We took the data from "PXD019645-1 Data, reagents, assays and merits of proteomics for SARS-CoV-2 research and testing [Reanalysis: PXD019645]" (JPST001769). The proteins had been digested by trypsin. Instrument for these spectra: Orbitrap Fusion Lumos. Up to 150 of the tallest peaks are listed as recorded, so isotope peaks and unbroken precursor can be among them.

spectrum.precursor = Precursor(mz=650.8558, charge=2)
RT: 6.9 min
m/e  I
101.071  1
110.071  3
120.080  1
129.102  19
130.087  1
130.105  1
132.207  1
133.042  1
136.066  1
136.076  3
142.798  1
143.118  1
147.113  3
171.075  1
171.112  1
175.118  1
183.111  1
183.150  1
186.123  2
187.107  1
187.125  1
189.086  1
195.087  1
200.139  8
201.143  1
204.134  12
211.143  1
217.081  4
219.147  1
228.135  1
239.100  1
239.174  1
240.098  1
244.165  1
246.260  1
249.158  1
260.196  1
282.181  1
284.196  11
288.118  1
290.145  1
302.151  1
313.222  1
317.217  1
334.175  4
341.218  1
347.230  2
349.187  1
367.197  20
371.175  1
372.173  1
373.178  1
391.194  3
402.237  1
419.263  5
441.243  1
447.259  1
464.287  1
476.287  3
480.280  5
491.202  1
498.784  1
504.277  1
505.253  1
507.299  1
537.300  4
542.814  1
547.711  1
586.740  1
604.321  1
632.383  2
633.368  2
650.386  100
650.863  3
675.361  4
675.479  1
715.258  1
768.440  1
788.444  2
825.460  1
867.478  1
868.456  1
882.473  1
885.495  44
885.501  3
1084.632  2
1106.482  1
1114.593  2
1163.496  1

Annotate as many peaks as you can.
175.118 y1, 505.253 y4, 604.321 y5, 675.361 y6, 788.444 y7, 885.495 y8, 507.299 y9++, 1084.632 y10, 542.814 y10++, 217.081 b2, 288.118 b3, 498.784 y9-NH3++, 189.086 a2, 282.181 internal PLA, 284.196 internal LAV, 133.042 C(cam) immonium

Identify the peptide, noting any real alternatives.
SEAKPLAVC(+57.02)LGR
Estimated confidence: very strong, 99%

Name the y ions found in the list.
y1, y4, y5, y6, y7, y8, y9 and y10.

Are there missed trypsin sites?
No, none.

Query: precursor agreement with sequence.
Referenced to the computed m/z of 650.8557, the error is +0.1 ppm.